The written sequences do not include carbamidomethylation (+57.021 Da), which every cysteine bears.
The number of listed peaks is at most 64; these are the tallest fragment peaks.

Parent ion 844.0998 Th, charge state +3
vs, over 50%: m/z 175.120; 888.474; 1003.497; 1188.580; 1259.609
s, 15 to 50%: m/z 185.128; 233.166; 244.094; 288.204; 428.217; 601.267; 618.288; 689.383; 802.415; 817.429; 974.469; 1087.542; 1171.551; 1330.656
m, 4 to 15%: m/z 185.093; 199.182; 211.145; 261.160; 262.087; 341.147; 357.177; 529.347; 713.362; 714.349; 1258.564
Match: ATM[Oxidation]NLALAGDILAAGQDAQCQLLR
Confidence: confident
PTMs: oxidation on M3
Calculated mass: 2529.2679 Da
Explained intensity: 88%
Backbone bonds with an ion: 14 of 23
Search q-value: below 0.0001
Annotated peaks:
y10 1188.580
y11 1259.609
y7 888.474
y8 1003.497
y1 175.120
y5 689.383
b10 974.469
y10-NH3 1171.551
internal QD 244.094
y6 817.429
y12 1330.656
b6 618.288
b8 802.415
y2 288.204
b6-NH3 601.267
b11 1087.542
internal LA 185.128
internal LAGD 357.177
b7-H2O 713.362
b7-NH3 714.349
y4 529.347
internal M[Oxidation]N 262.087

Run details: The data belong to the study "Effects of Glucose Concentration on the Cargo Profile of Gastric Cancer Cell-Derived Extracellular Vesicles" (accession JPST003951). Sample: Mus musculus. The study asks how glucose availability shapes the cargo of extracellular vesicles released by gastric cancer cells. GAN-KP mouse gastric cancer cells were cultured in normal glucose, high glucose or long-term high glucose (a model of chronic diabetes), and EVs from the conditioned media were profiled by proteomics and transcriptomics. EVs isolated from conditioned media of GAN-KP cells; proteins analysed by LC-MS/MS on a Q Exactive and searched against SwissProt Mus musculus. The sample: strain: GAN-KP gastric cancer cells; material: extracellular vesicles from conditioned medium. Digest: trypsin. MS instrument: Q Exactive.